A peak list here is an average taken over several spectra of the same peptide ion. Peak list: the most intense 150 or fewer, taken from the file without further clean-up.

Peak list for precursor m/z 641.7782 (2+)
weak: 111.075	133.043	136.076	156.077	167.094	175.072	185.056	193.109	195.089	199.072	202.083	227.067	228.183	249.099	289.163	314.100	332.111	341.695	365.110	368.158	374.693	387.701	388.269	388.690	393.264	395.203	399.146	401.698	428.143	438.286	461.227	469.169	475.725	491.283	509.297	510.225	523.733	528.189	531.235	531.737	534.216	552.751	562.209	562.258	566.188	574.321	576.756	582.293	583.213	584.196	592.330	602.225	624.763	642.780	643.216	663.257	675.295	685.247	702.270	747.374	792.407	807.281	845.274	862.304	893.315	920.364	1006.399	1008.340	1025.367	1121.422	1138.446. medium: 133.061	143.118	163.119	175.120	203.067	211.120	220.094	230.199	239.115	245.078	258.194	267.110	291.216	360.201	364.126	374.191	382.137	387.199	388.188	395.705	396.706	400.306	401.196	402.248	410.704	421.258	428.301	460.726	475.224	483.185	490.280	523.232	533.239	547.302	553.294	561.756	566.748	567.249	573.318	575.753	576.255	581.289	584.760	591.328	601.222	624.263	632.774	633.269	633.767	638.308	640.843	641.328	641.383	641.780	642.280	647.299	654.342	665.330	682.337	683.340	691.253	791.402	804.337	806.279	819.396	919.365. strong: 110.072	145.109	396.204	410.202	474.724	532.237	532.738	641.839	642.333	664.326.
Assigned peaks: b7(2+) at 532.24 | Imm-H at 110.07 | b5(2+) at 410.20 | b7(2+)+i at 532.74 | b6(2+) at 474.72 | whole tag at 145.11 | b4-H2O at 664.33 | b6(2+)+i at 475.22 | b4 at 682.34 | b3 at 581.29 | b8(2+) at 575.75 | prec(2+) at 641.78 | b1 at 258.19 | prec-NH3(2+) at 633.27 | y1 at 133.06 | b8-H2O(2+) at 566.75 | y2 at 220.09 | b2 at 421.26 | b5(2+)+i at 410.70 | internal HE at 267.11 | y5 at 601.22 | internal HED at 382.14 | y2-NH3 at 203.07 | b8(2+)+i at 576.26 | a1 at 230.20 | internal TH at 239.12 | b7(2+)+2i at 533.24 | a3 at 553.29 | prec(2+)+i at 642.28 | prec-H2O(2+) at 632.77 | prec-NH3(2+)+i at 633.77 | a5 at 791.40 | b4-H2O+i at 665.33 | b5-H2O(2+) at 401.20 | b7-H2O(2+) at 523.23 | b5 at 819.40 | b4+i at 683.34 | internal HED-H2O at 364.13 | b8-H2O(2+)+i at 567.25 | a4 at 654.34 | internal TH-CO at 211.12 | internal THED at 483.19 | internal ED at 245.08 | Imm-Y at 136.08 | y5-NH3 at 584.20 | b3+i at 582.29 | y8 at 1025.37 | internal ED-H2O at 227.07 | y6 at 702.27 | internal THE at 368.16 | y2-H2O at 202.08 | internal HE-H2O at 249.10 | Imm-H+i at 111.08 | internal EDS-H2O at 314.10 | b7-H2O(2+)+i at 523.73 | y7 at 862.30 | y8-NH3 at 1008.34 | a5+i at 792.41 | internal C[Carbamidomethyl]THE at 528.19 | internal YC[Carbamidomethyl]TH at 562.21 | b6(2+)+2i at 475.73 | internal HEDS at 469.17 | internal EDS at 332.11 | prec(2+)+2i at 642.78 | b5-H2O(2+)+i at 401.70 | Imm-C(cam) at 133.04 | y5-H2O at 583.21 | internal C[Carbamidomethyl]TH at 399.15 | y5+i at 602.23 | y6-NH3 at 685.25 | y7-NH3 at 845.27 | b8(2+)+2i at 576.76 | a2 at 393.26
Sequence: [iTRAQ4plex]-LYC[Carbamidomethyl]THEDSN
Match probability: 99%
Modified residues: an iTRAQ 4-plex tag on the N-terminus and carbamidomethylation on C3
Molecular formula: C50[13C]3H79N14[15N]O20S
Order not fixed by the main ion series: none

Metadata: The sample originates from Plasmodium falciparum. Fragmentation | HCD.